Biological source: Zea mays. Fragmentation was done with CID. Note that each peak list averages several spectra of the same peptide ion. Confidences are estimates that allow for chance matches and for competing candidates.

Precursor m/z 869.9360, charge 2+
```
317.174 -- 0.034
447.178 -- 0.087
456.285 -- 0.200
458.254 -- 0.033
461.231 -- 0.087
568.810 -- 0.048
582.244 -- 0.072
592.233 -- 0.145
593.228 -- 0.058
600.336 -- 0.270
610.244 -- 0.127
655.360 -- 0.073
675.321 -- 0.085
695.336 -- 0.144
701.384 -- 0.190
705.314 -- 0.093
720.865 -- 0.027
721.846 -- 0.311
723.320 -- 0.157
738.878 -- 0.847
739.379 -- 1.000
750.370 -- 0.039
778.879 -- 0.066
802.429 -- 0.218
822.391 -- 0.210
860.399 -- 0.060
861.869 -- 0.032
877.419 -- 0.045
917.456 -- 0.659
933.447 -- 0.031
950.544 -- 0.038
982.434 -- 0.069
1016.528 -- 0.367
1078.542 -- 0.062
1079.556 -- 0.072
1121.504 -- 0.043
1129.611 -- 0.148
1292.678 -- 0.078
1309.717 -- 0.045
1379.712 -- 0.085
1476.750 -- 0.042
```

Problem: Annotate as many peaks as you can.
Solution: 456.285: y4; 600.336: y6; 701.384: y7; 802.429: y8; 917.456: y9; 1016.528: y10; 1129.611: y11; 1292.678: y12; 1379.712: y13; 1476.750: y14; 738.878: y14²⁺; 447.178: b4; 610.244: b5; 723.320: b6; 822.391: b7; 592.233: b5-H2O; 705.314: b6-H2O; 1121.504: b10-H2O; 582.244: a5; 695.336: a6; 461.231: PSYL internal; 675.321: PSYLVD internal; 593.228: b5-H2O isotope; 739.379: y14²⁺ isotope

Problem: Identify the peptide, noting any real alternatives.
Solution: DFPSYLVDTTGSPLAR [0.99]